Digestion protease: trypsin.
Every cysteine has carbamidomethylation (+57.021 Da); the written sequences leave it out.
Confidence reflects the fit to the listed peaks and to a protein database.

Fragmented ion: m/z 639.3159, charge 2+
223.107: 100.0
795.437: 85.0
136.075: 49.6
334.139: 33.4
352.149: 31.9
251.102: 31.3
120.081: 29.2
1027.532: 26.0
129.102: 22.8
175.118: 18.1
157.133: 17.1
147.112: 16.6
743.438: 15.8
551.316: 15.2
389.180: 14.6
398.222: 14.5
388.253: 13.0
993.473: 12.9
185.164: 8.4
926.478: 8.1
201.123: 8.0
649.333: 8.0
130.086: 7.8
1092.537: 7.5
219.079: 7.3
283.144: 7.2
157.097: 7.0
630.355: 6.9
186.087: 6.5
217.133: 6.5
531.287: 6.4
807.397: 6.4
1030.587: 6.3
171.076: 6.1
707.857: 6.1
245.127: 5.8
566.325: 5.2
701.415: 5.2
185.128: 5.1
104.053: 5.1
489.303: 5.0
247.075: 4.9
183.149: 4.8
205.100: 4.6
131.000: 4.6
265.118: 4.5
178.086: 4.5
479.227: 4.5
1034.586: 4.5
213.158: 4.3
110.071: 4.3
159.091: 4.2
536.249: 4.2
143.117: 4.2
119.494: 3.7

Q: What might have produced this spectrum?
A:
1. SYTMPFYAGIK 0.99

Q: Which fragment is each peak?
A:
ion	m/z
y1	147.11
y4	388.25
y5	551.32
y7	795.44
y7 2+	398.22
y8	926.48
y9	1027.53
b2	251.10
b3	352.15
y1-H2O	129.10
y1-NH3	130.09
b3-H2O	334.14
a2	223.11
int. PF-CO	217.13
int. PF	245.13
int. YT	265.12
int. PFYA	479.23
int. PFYAG	536.25
int. PFYAGI	649.33
immonium M	104.05
immonium F	120.08
immonium Y	136.08